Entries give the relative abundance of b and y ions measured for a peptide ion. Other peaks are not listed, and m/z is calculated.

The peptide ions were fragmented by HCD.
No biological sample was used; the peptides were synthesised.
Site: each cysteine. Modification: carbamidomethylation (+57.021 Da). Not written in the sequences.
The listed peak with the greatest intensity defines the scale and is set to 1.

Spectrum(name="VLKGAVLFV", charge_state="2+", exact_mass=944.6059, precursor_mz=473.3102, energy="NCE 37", ms2=[(118.0863,0.63,"y1"),(213.1598,0.13,"b2"),(265.1547,0.84,"y2"),(341.2547,0.03,"b3"),(398.2762,0.04,"b4"),(469.3133,1.00,"b5"),(568.3817,0.56,"b6"),(681.4658,0.54,"b7"),(733.4607,0.08,"y7"),(828.5342,0.06,"b8"),(846.5447,0.02,"y8")])

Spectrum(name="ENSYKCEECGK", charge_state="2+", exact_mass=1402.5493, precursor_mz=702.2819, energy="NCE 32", ms2=[(147.1128,0.32,"y1"),(204.1343,0.46,"y2"),(331.1248,0.28,"b3"),(364.1649,0.58,"y3"),(493.2075,0.22,"y4"),(580.7392,0.46,"y9²⁺"),(622.2501,0.24,"y5"),(637.7606,0.36,"y10²⁺"),(782.2808,1.00,"y6"),(910.3757,0.54,"y7"),(911.3564,0.34,"b7"),(1073.4391,0.32,"y8"),(1160.4711,0.26,"y9")])

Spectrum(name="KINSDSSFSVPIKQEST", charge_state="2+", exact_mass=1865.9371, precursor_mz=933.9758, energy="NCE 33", ms2=[(120.0655,0.03,"y1"),(207.0975,0.10,"y2"),(242.1863,0.13,"b2"),(356.2292,0.05,"b3"),(443.2613,0.04,"b4"),(464.1987,0.14,"y4"),(558.2882,0.23,"b5"),(581.7906,0.03,"b11²⁺"),(592.2937,0.59,"y5"),(645.3203,0.07,"b6"),(705.3777,0.05,"y6"),(732.3522,0.07,"b7"),(766.4094,0.23,"b14²⁺"),(802.4305,1.00,"y7"),(830.9307,0.13,"b15²⁺"),(874.4467,0.05,"b16²⁺"),(879.4207,0.13,"b8"),(901.4989,0.07,"y8"),(966.4527,0.16,"b9"),(988.5309,0.04,"y9"),(1065.5211,0.55,"b10"),(1135.5994,0.03,"y10"),(1162.5739,0.03,"b11"),(1275.6580,0.12,"b12"),(1309.6635,0.03,"y12"),(1403.7529,0.03,"b13")])

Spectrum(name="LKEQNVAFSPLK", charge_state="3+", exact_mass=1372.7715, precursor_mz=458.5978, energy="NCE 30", ms2=[(147.1128,0.16,"y1"),(242.1863,0.06,"b2"),(260.1969,0.08,"y2"),(296.1787,0.01,"y5²⁺"),(307.1689,0.08,"b5²⁺"),(356.7030,0.04,"b6²⁺"),(357.2496,0.78,"y3"),(371.2289,0.03,"b3"),(444.2816,0.40,"y4"),(499.2875,0.07,"b4"),(591.3501,0.68,"y5"),(613.3304,0.38,"b5"),(614.3402,0.09,"b11²⁺"),(630.8510,0.08,"y11²⁺"),(662.3872,1.00,"y6"),(712.3988,0.12,"b6"),(761.4556,0.05,"y7"),(783.4359,0.05,"b7")])

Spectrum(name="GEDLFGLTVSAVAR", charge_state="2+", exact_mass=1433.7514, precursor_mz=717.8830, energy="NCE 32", ms2=[(175.1190,0.06,"y1"),(187.0713,0.16,"b2"),(246.1561,0.05,"y2"),(302.0983,0.68,"b3"),(345.2245,0.03,"y3"),(415.1823,0.10,"b4"),(416.2616,0.06,"y4"),(503.2936,0.19,"y5"),(562.2507,0.03,"b5"),(602.3621,0.18,"y6"),(619.2722,0.02,"b6"),(703.4097,0.52,"y7"),(732.3563,0.02,"b7"),(816.4938,0.16,"y8"),(873.5153,1.00,"y9"),(1020.5837,0.60,"y10"),(1133.6677,0.04,"y11"),(1248.6947,0.03,"y12")])

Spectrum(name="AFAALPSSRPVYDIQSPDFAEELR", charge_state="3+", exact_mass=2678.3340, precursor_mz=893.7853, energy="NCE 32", ms2=[(175.1190,0.05,"y1"),(219.1128,0.19,"b2"),(288.2030,0.06,"y2"),(290.1499,0.41,"b3"),(361.1870,0.21,"b4"),(417.2456,0.03,"y3"),(474.2711,0.05,"b5"),(488.7404,0.04,"y8²⁺"),(532.2563,0.01,"y9²⁺"),(546.2882,0.02,"y4"),(617.3253,0.03,"y5"),(764.3937,0.16,"y6"),(879.4207,0.03,"y7"),(901.4890,0.02,"b9"),(976.4734,0.17,"y8"),(1011.5000,0.01,"y17²⁺"),(1055.0160,0.02,"y18²⁺"),(1063.5055,0.13,"y9"),(1097.6102,0.01,"b11"),(1103.5424,1.00,"y19²⁺"),(1160.0845,0.12,"y20²⁺"),(1191.5641,0.05,"y10"),(1195.6030,0.10,"y21²⁺"),(1196.5764,0.04,"b22²⁺"),(1231.1216,0.09,"y22²⁺"),(1304.6481,0.08,"y11"),(1375.7004,0.04,"b13"),(1488.7845,0.01,"b14"),(1778.8595,0.02,"y15")])

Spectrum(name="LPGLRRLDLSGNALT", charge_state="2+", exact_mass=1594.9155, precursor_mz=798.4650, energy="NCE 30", ms2=[(120.0655,0.03,"y1"),(211.1441,0.03,"b2"),(233.1496,0.06,"y2"),(268.1656,0.02,"b3"),(461.2851,0.99,"b8²⁺"),(517.8271,0.10,"b9²⁺"),(537.3508,0.04,"b5"),(561.3431,0.08,"b10²⁺"),(589.8538,0.09,"b11²⁺"),(608.3439,0.04,"y11²⁺"),(646.8753,0.29,"b12²⁺"),(664.8859,0.06,"y12²⁺"),(675.3672,0.22,"y7"),(682.3939,0.55,"b13²⁺"),(693.3966,0.17,"y13²⁺"),(738.9359,1.00,"b14²⁺"),(741.9230,0.15,"y14²⁺"),(806.5359,0.03,"b7"),(921.5629,0.34,"b8"),(1059.5793,0.05,"y10")])

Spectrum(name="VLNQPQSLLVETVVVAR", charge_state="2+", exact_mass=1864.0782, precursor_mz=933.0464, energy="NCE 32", ms2=[(175.1190,0.11,"y1"),(213.1598,0.27,"b2"),(246.1561,0.10,"y2"),(327.2027,0.22,"b3"),(345.2245,0.13,"y3"),(444.2929,0.10,"y4"),(455.2613,0.15,"b4"),(543.3613,0.04,"y5"),(552.3140,0.02,"b5"),(644.4090,0.13,"y6"),(657.3930,0.02,"y12²⁺"),(705.9194,0.19,"y13²⁺"),(767.4046,0.02,"b7"),(773.4516,0.25,"y7"),(872.5200,0.33,"y8"),(880.4887,0.03,"b8"),(985.6041,0.42,"y9"),(1098.6881,0.15,"y10"),(1185.7201,0.25,"y11"),(1313.7787,0.07,"y12"),(1410.8315,1.00,"y13"),(1538.8900,0.02,"y14"),(1652.9330,0.02,"y15")])

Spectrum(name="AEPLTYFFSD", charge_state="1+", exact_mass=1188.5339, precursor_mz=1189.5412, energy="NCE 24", ms2=[(298.1397,0.04,"b3"),(368.1452,0.07,"y3"),(411.2238,0.05,"b4"),(512.2715,0.17,"b5"),(515.2136,0.07,"y4"),(675.3348,0.46,"b6"),(678.2770,0.19,"y5"),(779.3246,0.19,"y6"),(822.4033,0.79,"b7"),(969.4716,0.72,"b8"),(989.4615,1.00,"y8"),(1056.5037,0.26,"b9")])